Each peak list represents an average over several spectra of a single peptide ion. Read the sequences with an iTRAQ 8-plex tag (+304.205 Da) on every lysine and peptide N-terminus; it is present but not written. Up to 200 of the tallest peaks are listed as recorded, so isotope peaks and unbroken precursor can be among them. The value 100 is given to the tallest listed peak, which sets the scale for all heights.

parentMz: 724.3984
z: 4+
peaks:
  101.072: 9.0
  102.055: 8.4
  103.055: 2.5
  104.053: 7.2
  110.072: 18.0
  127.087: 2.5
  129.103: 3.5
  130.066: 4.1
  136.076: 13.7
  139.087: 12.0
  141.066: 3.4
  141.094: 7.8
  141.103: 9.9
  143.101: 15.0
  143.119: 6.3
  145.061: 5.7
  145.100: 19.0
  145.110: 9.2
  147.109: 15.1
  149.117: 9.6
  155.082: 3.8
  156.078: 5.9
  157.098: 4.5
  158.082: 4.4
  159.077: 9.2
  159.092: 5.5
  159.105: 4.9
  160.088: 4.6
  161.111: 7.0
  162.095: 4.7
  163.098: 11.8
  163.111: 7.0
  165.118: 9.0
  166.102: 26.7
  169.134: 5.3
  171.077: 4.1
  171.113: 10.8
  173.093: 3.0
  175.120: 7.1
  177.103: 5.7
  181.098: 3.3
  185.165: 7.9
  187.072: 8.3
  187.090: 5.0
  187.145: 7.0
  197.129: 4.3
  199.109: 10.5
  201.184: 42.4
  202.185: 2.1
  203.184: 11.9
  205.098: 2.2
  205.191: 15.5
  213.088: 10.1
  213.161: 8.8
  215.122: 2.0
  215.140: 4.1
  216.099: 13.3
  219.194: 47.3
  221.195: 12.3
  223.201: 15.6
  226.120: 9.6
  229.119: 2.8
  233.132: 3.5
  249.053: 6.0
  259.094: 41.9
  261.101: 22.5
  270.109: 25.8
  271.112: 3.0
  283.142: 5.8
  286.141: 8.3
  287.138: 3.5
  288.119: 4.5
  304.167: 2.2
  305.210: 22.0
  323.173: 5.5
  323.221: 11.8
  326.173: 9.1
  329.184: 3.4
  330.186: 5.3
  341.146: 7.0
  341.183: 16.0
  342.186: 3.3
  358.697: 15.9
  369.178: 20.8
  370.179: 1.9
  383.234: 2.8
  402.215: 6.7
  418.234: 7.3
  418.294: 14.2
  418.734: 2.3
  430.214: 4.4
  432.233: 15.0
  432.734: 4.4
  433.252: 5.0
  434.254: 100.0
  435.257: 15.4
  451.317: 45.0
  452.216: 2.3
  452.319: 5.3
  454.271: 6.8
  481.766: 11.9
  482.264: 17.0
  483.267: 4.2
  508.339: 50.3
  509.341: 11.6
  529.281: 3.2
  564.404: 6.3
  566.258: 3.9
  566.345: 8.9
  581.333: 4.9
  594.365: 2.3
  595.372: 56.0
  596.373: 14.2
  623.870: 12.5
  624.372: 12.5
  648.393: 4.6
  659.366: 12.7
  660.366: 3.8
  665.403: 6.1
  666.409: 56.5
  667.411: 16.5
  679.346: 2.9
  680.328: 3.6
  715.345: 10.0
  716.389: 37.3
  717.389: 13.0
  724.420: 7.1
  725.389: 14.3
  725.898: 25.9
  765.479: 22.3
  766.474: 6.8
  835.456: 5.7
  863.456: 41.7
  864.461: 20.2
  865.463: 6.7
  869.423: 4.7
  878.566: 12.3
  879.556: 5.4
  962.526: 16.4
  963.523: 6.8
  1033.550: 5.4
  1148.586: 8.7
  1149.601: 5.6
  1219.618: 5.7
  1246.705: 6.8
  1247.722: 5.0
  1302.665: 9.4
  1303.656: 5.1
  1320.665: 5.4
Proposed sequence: EPQGFVADATINTPN(+0.98)GVLVASGK (confident)
Mods: deamidation on N15
Formula: C114[13C]14H208N32[15N]2O41
Calculated monoisotopic mass: 2893.5647 Da
Residues whose order the peaks leave open: P2-Q3, I11-T13, P14-V17
Assignments: 101.072 -> Q immonium, 102.055 -> E immonium, 216.099 -> int. ASG, 270.109 -> int. PN(+0.98)G, 271.112 -> int. PN(+0.98)G+i, 283.142 -> int. PQG, 286.141 -> int. VAD, 288.119 -> int. DAT, 304.167 -> int. GFV, 305.210 -> whole tag, 329.184 -> int. TIN, 369.178 -> int. PN(+0.98)GV, 370.179 -> int. PN(+0.98)GV+i, 430.214 -> int. PQGF, 434.254 -> b1, 435.257 -> b1+i, 451.317 -> y1, 452.319 -> y1+i, 482.264 -> int. PN(+0.98)GVL, 483.267 -> int. PN(+0.98)GVL+i, 508.339 -> y2, 509.341 -> y2+i, 529.281 -> int. PQGFV, 566.345 -> y9-H2O^2, 581.333 -> int. PN(+0.98)GVLV, 595.372 -> y3, 596.373 -> y3+i, 623.870 -> y10^2, 624.372 -> y10^2+i, 648.393 -> y4-H2O, 659.366 -> b3, 660.366 -> b3+i, 666.409 -> y4, 667.411 -> y4+i, 716.389 -> b4, 717.389 -> b4+i, 765.479 -> y5, 766.474 -> y5+i, 835.456 -> a5, 863.456 -> b5, 864.461 -> b5+i, 865.463 -> b5+2i, 878.566 -> y6, 879.556 -> y6+i, 962.526 -> b6, 963.523 -> b6+i, 1033.550 -> b7, 1148.586 -> b8, 1149.601 -> b8+i, 1219.618 -> b9, 1302.665 -> b10-H2O, 1303.656 -> b10-H2O+i, 1320.665 -> b10

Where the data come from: Source organism: Escherichia coli. Acquired with HCD fragmentation.